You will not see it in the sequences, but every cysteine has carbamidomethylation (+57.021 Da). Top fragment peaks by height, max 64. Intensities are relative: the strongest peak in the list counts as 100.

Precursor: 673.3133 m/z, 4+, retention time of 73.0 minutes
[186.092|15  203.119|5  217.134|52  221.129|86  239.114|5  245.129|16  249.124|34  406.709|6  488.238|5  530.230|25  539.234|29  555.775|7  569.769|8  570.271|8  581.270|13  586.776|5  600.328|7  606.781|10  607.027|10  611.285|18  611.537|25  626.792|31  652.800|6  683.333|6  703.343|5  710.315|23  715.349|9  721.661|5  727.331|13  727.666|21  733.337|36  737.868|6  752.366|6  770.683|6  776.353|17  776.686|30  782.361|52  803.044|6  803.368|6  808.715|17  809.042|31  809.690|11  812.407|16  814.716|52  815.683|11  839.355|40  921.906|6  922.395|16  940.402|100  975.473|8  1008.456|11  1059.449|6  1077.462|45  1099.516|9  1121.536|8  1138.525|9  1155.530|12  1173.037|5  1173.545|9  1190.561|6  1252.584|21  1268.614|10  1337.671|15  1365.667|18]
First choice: FTPFAQRPDYYNLHTEENYER (very high)
Mods: none
Error: +1.6 ppm
Share of listed intensity explained: 61%
Neutral mass: 2689.224 Da
Assignments:
[186.092|15(?)  203.119|5(?)  217.134|52(internal-PF-CO)  221.129|86(a2)  239.114|5(internal-HT)  245.129|16(internal-PF)  249.124|34(b2)  406.709|6(?)  488.238|5(?)  530.230|25(y8-H2O²⁺)  539.234|29(y8²⁺)  555.775|7(?)  569.769|8(?)  570.271|8(?)  581.270|13(y4)  586.776|5(y9-H2O²⁺)  600.328|7(internal-PFAQR)  606.781|10(?)  607.027|10(?)  611.285|18(y19⁴⁺)  611.537|25(y19⁴⁺ iso1)  626.792|31(?)  652.800|6(y10²⁺)  683.333|6(?)  703.343|5(?)  710.315|23(y5)  715.349|9(?)  721.661|5(?)  727.331|13(?)  727.666|21(?)  733.337|36(y17³⁺)  737.868|6(?)  752.366|6(?)  770.683|6(?)  776.353|17(?)  776.686|30(?)  782.361|52(y18³⁺)  803.044|6(?)  803.368|6(?)  808.715|17(?)  809.042|31(?)  809.690|11(?)  812.407|16(?)  814.716|52(y19³⁺)  815.683|11(?)  839.355|40(y6)  921.906|6(y14²⁺)  922.395|16(y7-H2O)  940.402|100(y7)  975.473|8(?)  1008.456|11(?)  1059.449|6(y8-H2O)  1077.462|45(y8)  1099.516|9(?)  1121.536|8(?)  1138.525|9(?)  1155.530|12(?)  1173.037|5(y18²⁺)  1173.545|9(y18²⁺ iso1)  1190.561|6(?)  1252.584|21(?)  1268.614|10(?)  1337.671|15(?)  1365.667|18(?)]

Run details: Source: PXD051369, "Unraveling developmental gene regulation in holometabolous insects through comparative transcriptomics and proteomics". organism=Bombyx mori. Conditions of this sample: material: whole animal; time: pupa, day 3 post-pupation; stage: pupa. Cleavage enzyme: trypsin. Instrument: Orbitrap Exploris 480, HCD.